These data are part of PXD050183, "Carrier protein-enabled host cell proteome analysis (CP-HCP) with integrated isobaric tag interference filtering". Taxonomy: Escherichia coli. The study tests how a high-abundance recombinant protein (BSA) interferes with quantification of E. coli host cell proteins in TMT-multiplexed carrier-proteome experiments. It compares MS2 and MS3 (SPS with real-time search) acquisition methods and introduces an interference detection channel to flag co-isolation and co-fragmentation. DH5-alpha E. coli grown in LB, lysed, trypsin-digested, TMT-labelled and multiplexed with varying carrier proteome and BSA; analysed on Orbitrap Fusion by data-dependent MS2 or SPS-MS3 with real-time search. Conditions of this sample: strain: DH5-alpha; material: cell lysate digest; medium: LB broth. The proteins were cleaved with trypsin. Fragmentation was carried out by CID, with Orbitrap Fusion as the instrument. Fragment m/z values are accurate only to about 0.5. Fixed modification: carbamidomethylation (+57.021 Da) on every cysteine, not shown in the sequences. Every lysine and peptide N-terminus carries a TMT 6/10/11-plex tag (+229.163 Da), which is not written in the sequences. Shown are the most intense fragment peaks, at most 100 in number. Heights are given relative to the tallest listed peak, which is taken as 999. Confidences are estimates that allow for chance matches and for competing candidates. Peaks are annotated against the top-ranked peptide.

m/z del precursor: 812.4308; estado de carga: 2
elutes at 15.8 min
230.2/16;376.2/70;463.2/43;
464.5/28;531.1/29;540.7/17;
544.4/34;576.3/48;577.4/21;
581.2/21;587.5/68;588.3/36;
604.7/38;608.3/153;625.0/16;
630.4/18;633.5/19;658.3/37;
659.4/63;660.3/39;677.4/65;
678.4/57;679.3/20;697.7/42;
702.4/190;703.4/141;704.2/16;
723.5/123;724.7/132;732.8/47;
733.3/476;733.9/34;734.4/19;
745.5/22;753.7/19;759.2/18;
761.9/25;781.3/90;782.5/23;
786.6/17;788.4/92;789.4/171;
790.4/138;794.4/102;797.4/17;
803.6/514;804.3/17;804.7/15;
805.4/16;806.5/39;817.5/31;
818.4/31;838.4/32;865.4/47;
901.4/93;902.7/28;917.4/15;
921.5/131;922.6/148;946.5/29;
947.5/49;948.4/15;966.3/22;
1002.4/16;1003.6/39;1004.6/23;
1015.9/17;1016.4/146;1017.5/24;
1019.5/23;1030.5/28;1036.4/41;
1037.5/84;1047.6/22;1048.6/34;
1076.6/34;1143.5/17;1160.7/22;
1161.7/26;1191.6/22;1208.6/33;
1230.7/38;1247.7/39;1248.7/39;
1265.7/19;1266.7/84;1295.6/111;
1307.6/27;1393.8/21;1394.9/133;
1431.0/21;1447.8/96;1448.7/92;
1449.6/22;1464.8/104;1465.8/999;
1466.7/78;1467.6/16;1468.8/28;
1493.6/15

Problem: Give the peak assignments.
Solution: 376.2 [y1], 608.3 [y3], 723.5 [y4], 838.4 [y5], 1208.6 [y8], 604.7 [y8++], 1295.6 [y9], 658.3 [b4], 901.4 [b6], 1016.4 [b7], 1191.6 [y8-NH3], 1230.7 [b9-H2O], 803.6 [prec-H2O++], 1017.5 [b7 M+1]

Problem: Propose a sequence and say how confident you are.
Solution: VSNQQDDMTK
Confidence: very high

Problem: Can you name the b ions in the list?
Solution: b4, b6 and b7.